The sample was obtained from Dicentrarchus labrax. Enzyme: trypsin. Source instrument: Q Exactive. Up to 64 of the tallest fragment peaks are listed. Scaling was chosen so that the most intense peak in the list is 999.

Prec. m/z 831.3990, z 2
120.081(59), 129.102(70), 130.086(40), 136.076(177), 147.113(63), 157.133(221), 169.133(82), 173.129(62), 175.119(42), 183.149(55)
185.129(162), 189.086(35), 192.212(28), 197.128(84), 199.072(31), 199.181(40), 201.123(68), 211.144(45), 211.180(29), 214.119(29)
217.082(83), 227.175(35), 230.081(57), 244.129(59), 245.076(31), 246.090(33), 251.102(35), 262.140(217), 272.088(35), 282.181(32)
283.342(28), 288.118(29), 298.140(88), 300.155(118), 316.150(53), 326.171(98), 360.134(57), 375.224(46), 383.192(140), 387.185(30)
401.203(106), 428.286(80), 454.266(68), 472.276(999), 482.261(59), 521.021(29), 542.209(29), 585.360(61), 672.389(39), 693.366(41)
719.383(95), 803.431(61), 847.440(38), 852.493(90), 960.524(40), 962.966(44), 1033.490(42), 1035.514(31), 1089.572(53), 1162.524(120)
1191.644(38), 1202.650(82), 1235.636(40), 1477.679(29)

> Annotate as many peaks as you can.
y1 +K 147.113; y2 +D 262.140; y3 +L 375.224; y4 +P 472.276; y5 +I 585.360; y6 +S 672.389; y7 +M 803.431; y9 +DD 1033.490; y10 +E 1162.524; y13 +DTV 1477.679; b2 +AL 185.129; b3 +D 300.155; b4 +T 401.203; y1-18 129.102; y1-17 130.086; y2-18 244.129; y4-18 454.266; b4-18 383.192; b5-18 482.261; a2 157.133; TV-28 internal 173.129; IP-28 internal 183.149; DT-28 internal 189.086; DT-18 internal 199.072; TV internal 201.123; IP internal 211.144; DT internal 217.082; ED internal 245.076; DTV-18 internal 298.140; DTV internal 316.150; PLD internal 326.171

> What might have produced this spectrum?
1. ALDTVEDDMSIPLDK, very strong

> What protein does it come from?
Squalene synthase (fdft1, A0A8C4F7X0), residues 78 to 92.

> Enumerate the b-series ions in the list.
b2, b3 and b4.